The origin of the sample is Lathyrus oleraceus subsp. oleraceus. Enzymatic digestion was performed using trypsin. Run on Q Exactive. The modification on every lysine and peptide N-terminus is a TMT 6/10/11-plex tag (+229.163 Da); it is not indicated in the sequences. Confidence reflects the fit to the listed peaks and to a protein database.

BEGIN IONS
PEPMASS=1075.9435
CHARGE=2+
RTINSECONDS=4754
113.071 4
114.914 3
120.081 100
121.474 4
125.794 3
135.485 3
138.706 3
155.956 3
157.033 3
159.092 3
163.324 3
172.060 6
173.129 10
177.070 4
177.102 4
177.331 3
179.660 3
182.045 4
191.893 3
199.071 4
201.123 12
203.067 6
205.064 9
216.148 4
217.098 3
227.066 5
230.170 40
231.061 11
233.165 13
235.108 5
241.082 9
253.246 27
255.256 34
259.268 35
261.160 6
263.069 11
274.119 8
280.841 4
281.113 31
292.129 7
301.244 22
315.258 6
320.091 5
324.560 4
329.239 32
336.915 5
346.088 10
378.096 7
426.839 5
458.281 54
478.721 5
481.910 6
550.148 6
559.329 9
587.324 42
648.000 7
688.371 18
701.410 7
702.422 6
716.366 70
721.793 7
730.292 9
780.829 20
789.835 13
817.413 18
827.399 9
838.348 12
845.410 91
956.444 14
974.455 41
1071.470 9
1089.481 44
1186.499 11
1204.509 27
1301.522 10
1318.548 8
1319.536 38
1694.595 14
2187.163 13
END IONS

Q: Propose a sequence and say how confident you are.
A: VEEEEEDDDM[Oxidation]GFSLFD (0.99)

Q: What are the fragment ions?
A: 120.081 = immonium F, 173.129 = int. SL-CO, 177.070 = int. M[Oxidation]G-CO, 201.123 = int. SL, 203.067 = int. DD-CO, 205.064 = int. M[Oxidation]G, 217.098 = int. FS-H2O, 230.170 = intact tag, 231.061 = int. DD, 233.165 = int. LF-CO, 235.108 = int. FS, 261.160 = int. LF, 263.069 = int. DM[Oxidation], 274.119 = int. GFS-H2O, 281.113 = y2, 292.129 = int. GFS, 301.244 = a1, 320.091 = int. DM[Oxidation]G, 329.239 = b1, 346.088 = int. DDD, 378.096 = int. DDM[Oxidation], 458.281 = b2, 559.329 = a3, 587.324 = b3, 688.371 = a4, 716.366 = b4, 817.413 = a5, 827.399 = b5-H2O, 845.410 = b5, 956.444 = b6-H2O, 974.455 = b6, 1071.470 = b7-H2O, 1089.481 = b7, 1186.499 = b8-H2O, 1204.509 = b8, 1301.522 = b9-H2O, 1319.536 = b9

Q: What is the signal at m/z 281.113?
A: m/z 281.113 represents y2, namely the last 2 residues (FD), charge 1+.

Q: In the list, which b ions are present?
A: b1, b2, b3, b4, b5, b6, b7, b8 and b9.

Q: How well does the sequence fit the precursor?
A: The expected m/z is 1075.9435, making the error 0.0 ppm.

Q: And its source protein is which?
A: 60S acidic ribosomal protein P3 (KIW84_071542, A0A9D4ZW65, Pisum sativum), residues 239 to 254.